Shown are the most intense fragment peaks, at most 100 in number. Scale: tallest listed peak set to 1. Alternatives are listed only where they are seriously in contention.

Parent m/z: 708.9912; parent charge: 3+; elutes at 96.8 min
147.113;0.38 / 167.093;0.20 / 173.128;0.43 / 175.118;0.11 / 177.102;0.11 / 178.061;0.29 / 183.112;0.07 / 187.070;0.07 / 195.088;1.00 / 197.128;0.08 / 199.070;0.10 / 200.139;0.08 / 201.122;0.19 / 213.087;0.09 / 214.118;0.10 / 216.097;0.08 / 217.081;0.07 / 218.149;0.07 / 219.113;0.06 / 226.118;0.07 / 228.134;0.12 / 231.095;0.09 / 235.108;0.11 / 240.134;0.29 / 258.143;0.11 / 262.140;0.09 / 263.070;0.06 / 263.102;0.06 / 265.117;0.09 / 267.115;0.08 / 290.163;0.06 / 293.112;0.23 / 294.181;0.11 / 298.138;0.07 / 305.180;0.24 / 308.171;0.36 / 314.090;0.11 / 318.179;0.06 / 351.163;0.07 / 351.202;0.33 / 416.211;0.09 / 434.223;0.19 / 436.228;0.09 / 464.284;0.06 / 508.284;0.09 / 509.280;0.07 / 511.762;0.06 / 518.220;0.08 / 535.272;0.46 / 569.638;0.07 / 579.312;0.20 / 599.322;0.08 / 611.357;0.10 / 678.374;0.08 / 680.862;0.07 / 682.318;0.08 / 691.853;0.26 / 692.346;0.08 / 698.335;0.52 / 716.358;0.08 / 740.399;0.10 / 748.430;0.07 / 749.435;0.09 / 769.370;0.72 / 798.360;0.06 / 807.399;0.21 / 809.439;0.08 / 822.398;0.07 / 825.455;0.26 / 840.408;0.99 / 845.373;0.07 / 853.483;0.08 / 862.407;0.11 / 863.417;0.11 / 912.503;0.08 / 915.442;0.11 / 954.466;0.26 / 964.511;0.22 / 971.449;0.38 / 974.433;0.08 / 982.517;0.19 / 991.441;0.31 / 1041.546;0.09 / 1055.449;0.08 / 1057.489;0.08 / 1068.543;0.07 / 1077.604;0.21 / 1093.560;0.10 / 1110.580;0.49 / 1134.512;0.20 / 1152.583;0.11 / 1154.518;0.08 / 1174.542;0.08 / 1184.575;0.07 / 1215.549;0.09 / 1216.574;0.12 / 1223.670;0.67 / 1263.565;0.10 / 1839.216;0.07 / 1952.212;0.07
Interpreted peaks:
147.113	y1+ +K
218.149	y2+ +A
305.180	y3+ +S
434.223	y4+ +E
535.272	y5+ +T
698.335	y6+ +Y
769.370	y7+ +A
840.408	y8+ +A
971.449	y9+ +M
1134.512	y10+ +Y
1263.565	y11+ +E
214.118	b2+ +VN
862.407	b8+
991.441	b9+ +E
1154.518	b10+ +Y
200.139	y2-H2O+
201.122	y2-NH3+
416.211	y4-H2O+
822.398	y8-H2O+
682.318	b7-NH3+
845.373	b8-NH3+
863.417	b8+ 13C
Candidate: VNAQSQAYEYMAAYTESAK, probability 99%
Mods: none
Molecular formula: C92H137N23O33S
Calculated mass: 2123.9470 Da
Precursor error: +2.2 ppm
From protein: COP9 signalosome complex subunit 5 (MEDL_62249, A0A8S3V759)
Protein positions: 104-122
Taxon: Mytilus edulis
Likely co-fragmented peptide: GHLQELEFIGFK [z=2] - b2+ 195.088, y2+ 294.181, b3+ 308.171, y3+ 351.202, b4+ 436.228, y4+ 464.284, y5+ 611.357, y6+ 740.399, b7+ 807.399, y7+ 853.483, b8+ 954.466, y8+ 982.517, y9+ 1110.580, y10+ 1223.670

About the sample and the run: The analysed material came from Mytilus edulis. The peptides come from proteins digested with trypsin. For these measurements the instrument was Q Exactive.